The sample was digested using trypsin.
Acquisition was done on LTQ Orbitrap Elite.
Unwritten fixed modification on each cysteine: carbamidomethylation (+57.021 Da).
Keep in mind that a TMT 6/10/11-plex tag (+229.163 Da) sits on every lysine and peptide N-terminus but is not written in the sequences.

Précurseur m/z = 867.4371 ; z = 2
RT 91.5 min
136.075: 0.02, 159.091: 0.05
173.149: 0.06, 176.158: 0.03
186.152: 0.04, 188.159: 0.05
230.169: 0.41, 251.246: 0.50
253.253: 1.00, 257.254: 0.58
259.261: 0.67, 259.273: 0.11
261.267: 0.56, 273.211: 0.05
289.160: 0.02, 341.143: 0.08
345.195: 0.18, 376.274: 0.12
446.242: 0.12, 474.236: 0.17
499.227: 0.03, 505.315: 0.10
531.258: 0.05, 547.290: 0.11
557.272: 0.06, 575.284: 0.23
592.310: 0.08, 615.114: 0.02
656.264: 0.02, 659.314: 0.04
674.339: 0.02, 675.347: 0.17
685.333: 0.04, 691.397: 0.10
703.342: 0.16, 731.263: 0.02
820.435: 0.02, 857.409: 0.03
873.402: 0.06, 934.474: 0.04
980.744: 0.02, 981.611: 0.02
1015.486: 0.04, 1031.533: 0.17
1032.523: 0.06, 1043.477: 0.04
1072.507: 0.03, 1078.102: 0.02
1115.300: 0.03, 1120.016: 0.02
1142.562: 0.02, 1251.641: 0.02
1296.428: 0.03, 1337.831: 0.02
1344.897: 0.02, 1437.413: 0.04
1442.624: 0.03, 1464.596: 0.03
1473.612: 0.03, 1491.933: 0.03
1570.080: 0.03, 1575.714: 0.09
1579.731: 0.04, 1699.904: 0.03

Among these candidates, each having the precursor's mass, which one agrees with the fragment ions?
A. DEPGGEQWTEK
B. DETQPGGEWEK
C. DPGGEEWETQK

Final answer: B, DETQPGGEWEK. The matched b and y ions number 5 for A, 12 for B and 3 for C.

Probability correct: 99%
Fragment assignments:
159.091 W immonium
230.169 intact tag
341.143 internal PGGE
345.195 b1
376.274 y1
446.242 a2
474.236 b2
505.315 y2
547.290 a3
557.272 b3-H2O
575.284 b3
656.264 internal PGGEWE
675.347 a4
685.333 b4-H2O
691.397 y3
703.342 b4
820.435 y4
857.409 b6
934.474 y6
1015.486 a8
1031.533 y7
1043.477 b8
1142.562 y8-NH3